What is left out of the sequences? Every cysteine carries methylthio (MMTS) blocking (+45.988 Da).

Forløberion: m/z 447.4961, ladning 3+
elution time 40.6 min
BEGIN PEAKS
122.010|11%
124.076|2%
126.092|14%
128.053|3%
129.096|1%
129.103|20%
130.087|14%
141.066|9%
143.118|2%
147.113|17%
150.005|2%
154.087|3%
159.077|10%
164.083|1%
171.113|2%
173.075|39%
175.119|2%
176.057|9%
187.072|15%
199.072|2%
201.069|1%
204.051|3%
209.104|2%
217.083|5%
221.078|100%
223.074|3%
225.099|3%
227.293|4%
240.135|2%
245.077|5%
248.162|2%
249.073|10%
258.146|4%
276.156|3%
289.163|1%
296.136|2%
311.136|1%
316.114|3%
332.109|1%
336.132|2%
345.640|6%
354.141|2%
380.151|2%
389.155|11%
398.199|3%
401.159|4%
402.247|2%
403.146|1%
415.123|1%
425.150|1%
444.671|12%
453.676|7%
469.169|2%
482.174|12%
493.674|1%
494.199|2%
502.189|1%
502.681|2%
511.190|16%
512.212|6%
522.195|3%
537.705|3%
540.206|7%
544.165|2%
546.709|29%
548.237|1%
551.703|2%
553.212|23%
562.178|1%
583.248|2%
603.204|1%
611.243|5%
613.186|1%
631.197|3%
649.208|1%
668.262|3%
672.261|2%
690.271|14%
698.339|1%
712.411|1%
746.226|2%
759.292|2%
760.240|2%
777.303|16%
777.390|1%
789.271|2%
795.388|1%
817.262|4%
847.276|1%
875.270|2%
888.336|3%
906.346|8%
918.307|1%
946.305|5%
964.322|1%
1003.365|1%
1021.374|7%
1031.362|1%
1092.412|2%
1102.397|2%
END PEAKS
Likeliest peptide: CVADESHAGCEK - 0.99
Mods: only the fixed ones
Monoisotopic mass: 1339.4665 Da
Mass error: -0.0 ppm
Bonds covered: 10 of 11
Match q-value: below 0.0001
Protein match: Albumin (ALB, P02769)
Protein positions: 77-88
Measured neutral mass: 1339.466 Da
Peak identities: 221.078 a2; 546.709 y10^2; 553.212 y5; 129.103 y1-H2O; 147.113 y1; 777.303 y7; 511.190 y9^2; 187.072 int(AD); 690.271 y6; 130.087 y1-NH3; 482.174 y4; 444.671 y8-H2O^2; 389.155 y7^2; 122.010 a1; 159.077 int(AD-CO); 249.073 b2; 906.346 y8; 1021.374 y9; 453.676 y8^2; 345.640 y6^2; 245.077 int(DE); 217.083 int(ES); 258.146 y2-H2O; 537.705 y10-H2O^2; 888.336 y8-H2O; 225.099 int(SH); 276.156 y2; 316.114 int(ADE); 502.681 y9-NH3^2; 336.132 int(ESH-H2O); 354.141 int(ESH); 1092.412 y10; 672.261 y6-H2O; 143.118 int(VA-CO); 469.169 int(DESH); 296.136 int(SHA); 759.292 y7-H2O; 209.104 int(HA); 171.113 int(VA); 380.151 y7-H2O^2; 199.072 int(ES-H2O); 332.109 int(DES); 1003.365 y9-H2O; 425.150 y3; 403.146 int(ADES); 415.123 int(HAGC); 502.189 y9-H2O^2

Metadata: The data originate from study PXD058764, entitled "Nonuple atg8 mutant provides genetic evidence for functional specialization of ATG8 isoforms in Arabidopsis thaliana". The sample derives from Arabidopsis thaliana. Sample conditions: strain: Col-0; material: seedlings, 7-day-old; extract: streptavidin pull-down of biotinylated proteins, on-bead trypsin digest. Proteins were subjected to digestion with trypsin. How were the spectra acquired? On Orbitrap Exploris 480, using HCD.